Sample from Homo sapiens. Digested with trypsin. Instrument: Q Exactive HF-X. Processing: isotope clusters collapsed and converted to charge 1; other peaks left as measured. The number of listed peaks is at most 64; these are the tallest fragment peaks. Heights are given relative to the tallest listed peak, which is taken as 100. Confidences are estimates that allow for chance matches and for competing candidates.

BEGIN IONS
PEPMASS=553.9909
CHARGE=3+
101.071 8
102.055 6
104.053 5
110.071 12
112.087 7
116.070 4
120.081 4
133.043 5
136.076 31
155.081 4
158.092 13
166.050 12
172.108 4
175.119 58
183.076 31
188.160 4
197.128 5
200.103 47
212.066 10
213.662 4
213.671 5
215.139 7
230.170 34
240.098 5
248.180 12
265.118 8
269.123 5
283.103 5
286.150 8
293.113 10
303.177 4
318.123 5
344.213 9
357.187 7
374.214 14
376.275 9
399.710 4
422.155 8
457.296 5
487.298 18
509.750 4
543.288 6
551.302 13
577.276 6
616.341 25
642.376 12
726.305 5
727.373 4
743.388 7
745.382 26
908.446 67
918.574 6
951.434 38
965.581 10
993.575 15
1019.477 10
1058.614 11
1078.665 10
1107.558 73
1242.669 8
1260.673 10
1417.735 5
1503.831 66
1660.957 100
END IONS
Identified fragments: 101.071 imm(Q), 102.055 imm(E), 112.087 imm(R-NH3), 136.076 imm(Y), 158.092 y1-NH3+, 175.119 y1+, 230.170 intact tag, 286.150 y2-NH3+, 303.177 y2+, 642.376 b7-NH3++, 965.581 a4+, 993.575 b4+
Match: [TMT6plex]-ENK[TMT6plex]YIPPGQR
Est. probability: 90%
Could also be: none in contention
Mods: a TMT 6/10/11-plex tag on the N-terminus and a TMT 6/10/11-plex tag on K3
Elemental formula: C69[13C]8H124N18[15N]2O20
Calculated mass: 1658.9510 Da
Mass error: -0.1 ppm
Intensity explained: 21%
Backbone bonds with an ion: 3 of 9
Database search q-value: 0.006
Protein: Ataxin-2 (ATXN2, Q99700)
Position in protein: 490-499
Species: Homo sapiens
Neutral mass: 1658.951 Da